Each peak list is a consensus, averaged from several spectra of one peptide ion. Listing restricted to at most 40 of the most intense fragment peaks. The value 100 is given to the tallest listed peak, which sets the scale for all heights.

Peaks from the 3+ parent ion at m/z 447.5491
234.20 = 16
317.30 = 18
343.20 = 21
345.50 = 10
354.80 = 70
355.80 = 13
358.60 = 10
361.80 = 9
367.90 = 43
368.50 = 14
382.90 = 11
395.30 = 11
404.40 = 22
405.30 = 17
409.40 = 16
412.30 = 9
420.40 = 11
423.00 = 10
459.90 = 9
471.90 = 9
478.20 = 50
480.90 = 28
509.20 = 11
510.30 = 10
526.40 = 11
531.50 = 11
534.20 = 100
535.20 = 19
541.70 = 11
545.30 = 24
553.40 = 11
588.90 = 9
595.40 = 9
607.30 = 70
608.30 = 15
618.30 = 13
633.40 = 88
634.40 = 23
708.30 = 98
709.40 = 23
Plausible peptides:
1) RTFEVTEDESK, 99%
Monoisotopic mass: 1339.6256 Da
Bond coverage: 5 of 10
From protein: Leucine--tRNA ligase (leuS, P07813)
Species: Escherichia coli
Residues the ladder does not order: R1-E4, D8-E9, S10-K11
Labelled peaks:
234.20 → y2
317.30 → b5^2
354.80 → y6^2
367.90 → b6^2
404.40 → y7^2
478.20 → y4
480.90 → b8-H2O^2
534.20 → b4
535.20 → b4 13C
588.90 → b10-H2O^2
607.30 → y5
608.30 → y5 13C
633.40 → b5
634.40 → b5 13C
708.30 → y6
709.40 → y6 13C

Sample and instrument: Taxon: Escherichia coli. Fragmentation method: CID. Fragments were measured at unit resolution, so match them within 0.5 m/z.